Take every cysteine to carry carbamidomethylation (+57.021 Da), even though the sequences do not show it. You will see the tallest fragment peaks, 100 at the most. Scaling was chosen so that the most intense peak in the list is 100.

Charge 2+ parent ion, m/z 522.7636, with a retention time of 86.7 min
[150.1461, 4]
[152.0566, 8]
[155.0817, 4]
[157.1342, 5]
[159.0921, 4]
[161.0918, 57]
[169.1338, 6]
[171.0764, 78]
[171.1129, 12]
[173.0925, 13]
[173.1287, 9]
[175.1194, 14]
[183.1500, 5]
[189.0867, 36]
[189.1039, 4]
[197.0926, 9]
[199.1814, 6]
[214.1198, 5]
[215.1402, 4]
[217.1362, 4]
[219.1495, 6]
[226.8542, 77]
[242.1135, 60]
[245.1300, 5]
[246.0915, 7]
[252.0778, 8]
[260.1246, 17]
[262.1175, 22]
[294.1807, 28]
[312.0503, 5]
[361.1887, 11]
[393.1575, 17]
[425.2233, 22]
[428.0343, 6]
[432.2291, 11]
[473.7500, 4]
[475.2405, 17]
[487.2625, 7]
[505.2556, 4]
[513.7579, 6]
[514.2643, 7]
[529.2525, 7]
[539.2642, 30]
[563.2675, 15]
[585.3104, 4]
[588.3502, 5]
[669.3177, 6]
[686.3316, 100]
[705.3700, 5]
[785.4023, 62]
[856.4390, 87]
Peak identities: int. TA-H2O 155.0817, a2 161.0918, b2-H2O 171.0764, int. AV 171.1129, int. TA 173.0925, b2 189.0867, b3-H2O 242.1135, int. NM 246.0915, b3 260.1246, int. FN 262.1175, y2 294.1807, int. VFN 361.1887, int. FNM 393.1575, y3 425.2233, precursor-H2O 2+ 513.7579, precursor-H2O 2+ isotope 514.2643, y4 539.2642, y5 686.3316, y6 785.4023, y7 856.4390
Likeliest peptide: STAVFNMFK (99%)
Monoisotopic mass: 1043.5110 Da; Error: +1.6 ppm; Explained intensity: 71%; From protein: Protein YciN (yciN, P0AB63)

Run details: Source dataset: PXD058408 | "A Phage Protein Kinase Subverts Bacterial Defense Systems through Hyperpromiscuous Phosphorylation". Organism of origin: Escherichia coli. Sample details: material: cells. The enzyme used for digestion was trypsin. The fragmentation method was HCD.